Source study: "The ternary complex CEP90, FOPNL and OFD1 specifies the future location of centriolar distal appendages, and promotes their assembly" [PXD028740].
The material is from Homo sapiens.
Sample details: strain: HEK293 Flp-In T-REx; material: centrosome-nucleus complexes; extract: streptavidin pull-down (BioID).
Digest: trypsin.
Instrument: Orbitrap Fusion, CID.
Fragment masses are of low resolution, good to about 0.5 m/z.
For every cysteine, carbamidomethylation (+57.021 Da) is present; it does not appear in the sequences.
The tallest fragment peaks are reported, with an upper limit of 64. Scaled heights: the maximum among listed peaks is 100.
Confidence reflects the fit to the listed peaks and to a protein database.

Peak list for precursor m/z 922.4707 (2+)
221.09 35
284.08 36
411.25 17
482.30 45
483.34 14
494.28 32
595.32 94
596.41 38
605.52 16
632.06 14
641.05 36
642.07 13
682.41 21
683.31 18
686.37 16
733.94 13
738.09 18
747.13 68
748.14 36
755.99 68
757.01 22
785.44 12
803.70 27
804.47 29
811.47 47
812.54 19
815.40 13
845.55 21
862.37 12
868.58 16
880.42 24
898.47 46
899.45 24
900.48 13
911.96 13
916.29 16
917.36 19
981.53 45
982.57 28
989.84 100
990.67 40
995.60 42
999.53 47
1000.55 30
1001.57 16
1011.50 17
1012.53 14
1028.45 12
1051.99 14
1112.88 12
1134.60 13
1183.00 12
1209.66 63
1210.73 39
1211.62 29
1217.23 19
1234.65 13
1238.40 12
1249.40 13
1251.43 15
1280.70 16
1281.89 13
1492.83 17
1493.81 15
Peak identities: 221.09 (y2), 845.55 (y8), 482.30 (b5), 595.32 (b6), 682.41 (b7), 811.47 (b8), 898.47 (b9), 999.53 (b10), 1209.66 (b12), 1280.70 (b13), 880.42 (b9-H2O), 981.53 (b10-H2O), 1492.83 (b15-H2O), 483.34 (b5 M+1), 596.41 (b6 M+1), 812.54 (b8 M+1), 899.45 (b9 M+1), 982.57 (b10-H2O M+1), 1000.55 (b10 M+1), 1210.73 (b12 M+1), 1281.89 (b13 M+1), 1493.81 (b15-H2O M+1)
Potential peptides: {"IDGPVISESTPIAETIMA": "99%"}
Formula: C80H134N18O29S
Calculated mass: 1842.9285 Da
Cleavages seen: 9 of 17
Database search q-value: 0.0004
From protein: Lamina-associated polypeptide 2, isoforms beta/gamma (TMPO, P42167)
Protein positions: 270-287
Organism: Homo sapiens
Measured neutral mass: 1842.927 Da